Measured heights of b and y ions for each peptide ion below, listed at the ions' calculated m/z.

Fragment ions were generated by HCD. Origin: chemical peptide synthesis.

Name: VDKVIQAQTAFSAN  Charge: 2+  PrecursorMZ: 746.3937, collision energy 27
133.061	100	y1
204.098	59	y2
215.103	6	b2
291.130	50	y3
343.198	18	b3
438.198	42	y4
442.266	42	b4
492.280	15	b9(2+)
509.235	12	y5
527.798	18	b10(2+)
555.350	61	b5
601.332	10	b11(2+)
610.283	20	y6
644.848	14	b12(2+)
680.367	10	b13(2+)
683.409	51	b6
738.342	19	y7
754.446	35	b7
809.379	13	y8
882.504	38	b8
937.437	14	y9
983.552	24	b9
1050.521	5	y10
1054.589	57	b10
1201.658	43	b11
1288.690	20	b12
1359.727	7	b13

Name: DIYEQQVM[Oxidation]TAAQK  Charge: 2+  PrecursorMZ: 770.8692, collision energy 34
147.113	57	y1
229.118	100	b2
275.171	32	y2
346.208	58	y3
382.702	5	y7(2+)
392.182	43	b3
417.246	41	y4
510.761	4	y9(2+)
518.293	56	y5
521.224	18	b4
649.283	5	b5
665.329	62	y6
764.397	47	y7
777.341	7	b6
876.410	7	b7
892.456	30	y8
1020.514	21	y9
1149.557	13	y10
1312.620	5	y11

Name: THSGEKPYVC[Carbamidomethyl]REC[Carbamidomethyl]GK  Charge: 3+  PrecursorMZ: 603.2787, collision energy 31
147.113	8	y1
204.134	13	y2
239.114	95	b2
326.146	9	b3
364.165	18	y3
493.208	5	y4
512.210	3	b5
580.264	5	b10(2+)
584.766	13	y9(2+)
640.305	3	b6
648.813	7	y10(2+)
649.309	8	y5
713.334	5	y11(2+)
722.836	5	b12(2+)
741.845	18	y12(2+)
785.361	100	y13(2+)
809.339	8	y6
908.408	9	y7
1071.471	4	y8
1168.524	24	y9

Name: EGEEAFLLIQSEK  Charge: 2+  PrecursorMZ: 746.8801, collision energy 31
147.113	96	y1
187.071	45	b2
316.114	38	b3
363.187	57	y3
491.246	59	y4
516.194	26	b5
604.330	91	y5
717.414	80	y6
776.346	22	b7
830.498	86	y7
977.567	100	y8
1048.604	53	y9
1177.646	27	y10

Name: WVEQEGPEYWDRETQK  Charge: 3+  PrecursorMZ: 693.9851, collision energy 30
147.113	7	y1
275.171	3	y2
286.155	25	b2
331.185	3	y5(2+)
376.219	5	y3
415.198	6	b3
481.738	2	y7(2+)
505.262	1	y4
543.256	1	b4
563.270	5	y8(2+)
627.791	1	y9(2+)
661.363	10	y5
672.299	1	b5
676.318	13	y10(2+)
704.828	45	y11(2+)
769.350	27	y12(2+)
776.390	5	y6
833.379	21	y13(2+)
897.900	100	y14(2+)
903.392	1	b14(2+)
947.434	38	y15(2+)
962.469	10	y7
1125.532	6	y8
1351.628	3	y10
1408.649	5	y11

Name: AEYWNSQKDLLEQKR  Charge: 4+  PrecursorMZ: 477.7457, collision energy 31
175.119	15	y1
201.087	42	b2
216.140	3	y3(2+)
280.661	3	y4(2+)
303.214	6	y2
337.203	8	y5(2+)
343.873	1	y8(3+)
364.150	2	b3
393.745	13	y6(2+)
415.570	4	y10(3+)
431.272	19	y3
451.259	5	y7(2+)
453.584	9	y11(3+)
515.306	12	y8(2+)
515.611	19	y12(3+)
560.315	43	y4
569.965	28	y13(3+)
579.336	7	y9(2+)
612.979	1	y14(3+)
622.852	35	y10(2+)
673.399	23	y5
679.873	100	y11(2+)
772.913	36	y12(2+)
786.483	9	y6
854.444	1	y13(2+)
901.510	15	y7
1029.605	6	y8
1157.664	2	y9
1244.696	1	y10

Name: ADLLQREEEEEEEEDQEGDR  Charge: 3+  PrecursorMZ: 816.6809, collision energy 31
175.119	74	y1
187.071	43	b2
300.155	74	b3
347.167	88	y3
476.210	78	y4
604.269	87	y5
607.288	21	b10(2+)
671.810	25	b11(2+)
719.295	92	y6
826.442	24	b7
848.338	100	y7
955.484	46	b8
977.381	86	y8
1074.944	31	y17(2+)
1084.527	43	b9
1106.423	49	y9
1213.570	54	b10
1235.466	22	y10
1342.612	33	b11

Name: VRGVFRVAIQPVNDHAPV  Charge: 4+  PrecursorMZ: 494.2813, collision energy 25
118.086	7	y1
215.139	15	y2
333.547	1	b9(3+)
376.233	5	b10(3+)
424.717	8	y8(2+)
443.275	11	b8(2+)
499.817	37	b9(2+)
563.650	6	b15(3+)
563.846	100	b10(2+)
587.329	16	b16(3+)
619.680	3	b17(3+)
652.305	24	y6
661.906	2	b12(2+)
751.373	2	y7
848.426	9	y8

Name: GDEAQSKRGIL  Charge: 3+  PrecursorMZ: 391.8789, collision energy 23
132.102	13	y1
173.056	58	b2
245.186	1	y2
302.098	4	b3
337.221	10	y6(2+)
401.251	16	y7(2+)
436.769	77	y8(2+)
458.309	3	y4
501.291	100	y9(2+)
558.804	11	y10(2+)
586.404	5	y5
673.436	13	y6
801.494	3	y7
872.531	2	y8

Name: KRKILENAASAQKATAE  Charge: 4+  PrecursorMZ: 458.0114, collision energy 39
148.060	100	y1
219.098	13	y2
320.145	4	y3
320.237	4	b5(2+)
384.758	15	b6(2+)
438.725	32	y9(2+)
441.780	35	b7(2+)
477.298	51	b8(2+)
512.817	30	b9(2+)
519.277	20	y5
526.382	6	b4
556.333	24	b10(2+)
561.328	9	b16(3+)
591.851	19	b11(2+)
639.466	7	b5
655.881	15	b12(2+)
755.447	6	b14(2+)
768.509	9	b6
876.442	16	y9
1024.626	5	b9